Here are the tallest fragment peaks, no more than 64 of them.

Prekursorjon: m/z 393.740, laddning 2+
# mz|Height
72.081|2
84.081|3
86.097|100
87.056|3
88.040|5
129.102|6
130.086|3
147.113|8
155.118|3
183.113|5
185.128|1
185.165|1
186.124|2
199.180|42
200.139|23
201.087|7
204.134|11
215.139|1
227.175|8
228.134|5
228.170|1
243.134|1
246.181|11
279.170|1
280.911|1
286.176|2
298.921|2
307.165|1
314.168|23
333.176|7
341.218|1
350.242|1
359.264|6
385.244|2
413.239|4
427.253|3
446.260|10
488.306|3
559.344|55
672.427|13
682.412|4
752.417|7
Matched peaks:
y1 +K: 147.11
y2 +G: 204.13
y3 +E: 333.18
y4 +L: 446.26
y5 +L: 559.34
y6 +L: 672.43
b2 +NL: 228.13
b3 +L: 341.22
y1-H2O: 129.10
y1-NH3: 130.09
y2-H2O: 186.12
a1: 87.06
a2: 200.14
int LL-CO: 199.18
int LE-CO: 215.14
int LL: 227.18
int LE: 243.13
int LLEG: 413.24
K-NH3 immonium: 84.08
L/I immonium: 86.10
Candidates:
- NLLLEGK	99%
PTMs: none; Chemical formula: C35H63N9O11; Monoisotopic mass: 785.4647 Da; Intensity explained: 77%; Backbone bonds with an ion: 6 of 6; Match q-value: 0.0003; Protein: Pentapeptide repeat protein (NVIE_002630, A0A060HCK2); Residues: 37-43; Protein's organism: Nitrososphaera viennensis; Order not fixed by the main ion series: none

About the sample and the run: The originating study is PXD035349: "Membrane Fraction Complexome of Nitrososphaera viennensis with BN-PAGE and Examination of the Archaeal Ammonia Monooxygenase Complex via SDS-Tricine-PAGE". The material is from Nitrososphaera viennensis EN76. The study characterises the membrane protein complexes of the ammonia-oxidizing archaeon Nitrososphaera viennensis to determine the subunit composition of the ammonia monooxygenase (AMO) complex. Membrane proteins from bioreactor-grown cells were separated by blue native PAGE, and gel bands were analysed by proteomics. The main AMO band was further resolved by SDS-Tricine-PAGE, and an AmoC band was digested with trypsin, chymotrypsin or GluC to distinguish AmoC homologs. Sample conditions: strain: EN76; material: membrane fraction; medium: freshwater medium with ammonium chloride and pyruvate; setting: continuous bioreactor culture; extract: n-dodecyl-beta-D-maltoside solubilised membrane proteins, gel bands. Digestion: trypsin. The spectra were recorded on Q Exactive HF. The software merged each recognised isotope cluster into one peak at charge 1.